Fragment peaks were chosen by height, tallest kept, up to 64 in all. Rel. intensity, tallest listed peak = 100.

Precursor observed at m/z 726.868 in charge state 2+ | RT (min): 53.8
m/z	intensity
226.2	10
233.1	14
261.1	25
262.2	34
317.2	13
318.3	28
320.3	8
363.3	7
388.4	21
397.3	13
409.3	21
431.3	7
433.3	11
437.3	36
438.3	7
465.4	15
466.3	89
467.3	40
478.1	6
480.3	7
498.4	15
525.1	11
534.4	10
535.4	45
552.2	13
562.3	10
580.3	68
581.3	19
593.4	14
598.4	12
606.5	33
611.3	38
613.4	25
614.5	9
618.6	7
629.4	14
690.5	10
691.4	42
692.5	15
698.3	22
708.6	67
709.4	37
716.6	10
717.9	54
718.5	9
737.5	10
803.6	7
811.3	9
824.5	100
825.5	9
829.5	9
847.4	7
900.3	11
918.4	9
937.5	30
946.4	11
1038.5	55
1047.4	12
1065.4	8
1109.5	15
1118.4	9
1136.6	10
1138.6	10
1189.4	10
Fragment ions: 317.2: y3 +AAR, 388.4: y4 +A, 535.4: y5 +F, 606.5: y6 +A, 737.5: y7 +M, 824.5: y8 +S, 937.5: y9 +L, 1038.5: y10 +T, 1109.5: y11 +A, 691.4: y15++, 629.4: b8, 716.6: b9 +S, 847.4: b10 +M, 918.4: b11 +A, 1065.4: b12 +F, 1136.6: b13 +A, 618.6: y13-H2O++, 397.3: b6-H2O, 498.4: b7-H2O, 611.3: b8-H2O, 698.3: b9-H2O, 829.5: b10-H2O, 900.3: b11-H2O, 717.9: parent-H2O++, 825.5: y8 M+1
ID: AGAGSATLSMAFAAAR (very strong)
PTMs: none
Chemical formula: C61H101N19O20S
Calculated mass: 1451.7191 Da
Share of listed intensity explained: 44%
Backbone bonds with an ion: 10 of 15
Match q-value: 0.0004
Precursor neutral mass: 1451.721 Da
Order not fixed by the main ion series: G2-S5, A14-R16

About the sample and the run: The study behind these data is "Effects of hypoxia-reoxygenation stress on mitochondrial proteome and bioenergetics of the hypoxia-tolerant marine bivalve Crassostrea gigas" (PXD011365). The origin of the sample is Magallana gigas. Conditions of this sample: material: gill mitochondria. The digesting enzyme was trypsin. Dissociation method: CID. The fragment scans are low resolution (about ±0.5 m/z).